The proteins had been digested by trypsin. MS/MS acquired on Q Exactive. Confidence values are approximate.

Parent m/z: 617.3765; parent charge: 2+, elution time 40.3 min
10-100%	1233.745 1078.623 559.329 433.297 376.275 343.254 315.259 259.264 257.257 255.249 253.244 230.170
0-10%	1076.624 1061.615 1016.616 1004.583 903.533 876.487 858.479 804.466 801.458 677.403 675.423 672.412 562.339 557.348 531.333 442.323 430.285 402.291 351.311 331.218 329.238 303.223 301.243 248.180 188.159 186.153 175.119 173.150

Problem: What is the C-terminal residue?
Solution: It is lysine (K).

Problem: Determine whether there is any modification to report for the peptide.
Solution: Yes, specifically a TMT 6/10/11-plex tag on the N-terminus and a TMT 6/10/11-plex tag on K7.

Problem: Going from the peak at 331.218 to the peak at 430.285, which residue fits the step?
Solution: Taking the difference yields 99.067, in agreement with valine (V), residue mass 99.068.

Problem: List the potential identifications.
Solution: (tmt)-TVELEGK(tmt) 0.99

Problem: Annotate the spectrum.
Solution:
m/z 230.170: cleaved tag
m/z 303.223: a1
m/z 331.218: b1
m/z 376.275: y1
m/z 402.291: a2
m/z 430.285: b2
m/z 433.297: y2
m/z 531.333: a3
m/z 559.329: b3
m/z 562.339: y3
m/z 672.412: b4
m/z 675.423: y4
m/z 801.458: b5
m/z 804.466: y5
m/z 858.479: b6
m/z 903.533: y6
m/z 1233.745: parent

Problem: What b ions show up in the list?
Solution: b1, b2, b3, b4, b5 and b6.